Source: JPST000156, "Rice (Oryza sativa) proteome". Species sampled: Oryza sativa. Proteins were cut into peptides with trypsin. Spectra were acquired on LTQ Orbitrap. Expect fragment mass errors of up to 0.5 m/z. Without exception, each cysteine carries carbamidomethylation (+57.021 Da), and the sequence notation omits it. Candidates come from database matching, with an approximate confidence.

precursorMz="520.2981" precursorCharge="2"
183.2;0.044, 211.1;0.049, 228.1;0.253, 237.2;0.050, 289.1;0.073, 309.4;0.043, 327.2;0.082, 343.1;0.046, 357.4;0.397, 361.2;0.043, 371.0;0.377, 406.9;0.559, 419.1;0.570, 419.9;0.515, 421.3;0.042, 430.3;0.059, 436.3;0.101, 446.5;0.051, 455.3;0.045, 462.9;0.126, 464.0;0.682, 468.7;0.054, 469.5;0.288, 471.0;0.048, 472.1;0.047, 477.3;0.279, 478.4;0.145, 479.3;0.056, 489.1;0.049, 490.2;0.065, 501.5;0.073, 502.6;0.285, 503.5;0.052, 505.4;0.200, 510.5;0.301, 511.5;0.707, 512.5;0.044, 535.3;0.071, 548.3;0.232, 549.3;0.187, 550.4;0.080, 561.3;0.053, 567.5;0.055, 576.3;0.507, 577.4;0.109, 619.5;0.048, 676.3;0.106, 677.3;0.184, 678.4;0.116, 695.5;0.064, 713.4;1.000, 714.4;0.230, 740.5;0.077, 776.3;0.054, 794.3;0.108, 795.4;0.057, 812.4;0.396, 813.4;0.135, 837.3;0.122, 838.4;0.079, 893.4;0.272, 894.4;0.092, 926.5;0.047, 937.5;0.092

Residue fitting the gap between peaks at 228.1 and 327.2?
The residue matching the gap of 99.1 is valine (V), residue mass 99.1.

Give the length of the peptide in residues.
Length: 10 residues.

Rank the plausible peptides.
INVHASTAVK (confidence 99%)

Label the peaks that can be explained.
b2-NH3 = 211.1; b2 = 228.1; b3 = 327.2; y7++ = 357.4; y8++ = 406.9; a4 = 436.3; y9++ = 464.0; precursor-H2O++ = 511.5; b5 = 535.3; y6 = 576.3; y6 iso1 = 577.4; y7 = 713.4; y7 iso1 = 714.4; b8-H2O = 776.3; b8 = 794.3; y8 = 812.4; y8 iso1 = 813.4; b9 = 893.4; b9 iso1 = 894.4; y9 = 926.5